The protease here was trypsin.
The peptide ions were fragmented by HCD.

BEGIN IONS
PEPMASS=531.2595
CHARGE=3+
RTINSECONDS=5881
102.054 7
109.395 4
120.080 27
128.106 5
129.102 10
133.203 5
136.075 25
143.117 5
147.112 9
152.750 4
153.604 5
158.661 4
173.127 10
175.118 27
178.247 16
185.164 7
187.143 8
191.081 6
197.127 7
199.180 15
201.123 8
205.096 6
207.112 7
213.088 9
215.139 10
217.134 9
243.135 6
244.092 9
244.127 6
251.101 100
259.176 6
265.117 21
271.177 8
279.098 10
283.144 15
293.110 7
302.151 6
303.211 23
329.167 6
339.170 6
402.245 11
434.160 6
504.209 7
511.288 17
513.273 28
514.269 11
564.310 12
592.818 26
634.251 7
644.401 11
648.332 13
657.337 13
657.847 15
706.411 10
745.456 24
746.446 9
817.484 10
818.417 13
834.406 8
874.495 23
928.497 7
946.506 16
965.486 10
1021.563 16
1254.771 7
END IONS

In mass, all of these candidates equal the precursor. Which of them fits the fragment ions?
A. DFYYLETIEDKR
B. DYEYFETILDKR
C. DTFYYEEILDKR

Final answer: B, DYEYFETILDKR.

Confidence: almost certain
Identified fragments: 251.10: a2, 175.12: y1, 120.08: imm. F, 592.82: y9++, 136.08: imm. Y, 745.46: y6, 874.50: y7, 303.21: y2, 265.12: int(YE-CO), 511.29: y8++, 1021.56: y8, 657.34: y10++, 648.33: y10-H2O++, 644.40: y5, 215.14: int(TI), 279.10: b2, 187.14: int(TI-CO), 293.11: int(YE), 197.13: int(TI-H2O), 102.05: imm. E, 244.13: int(DK)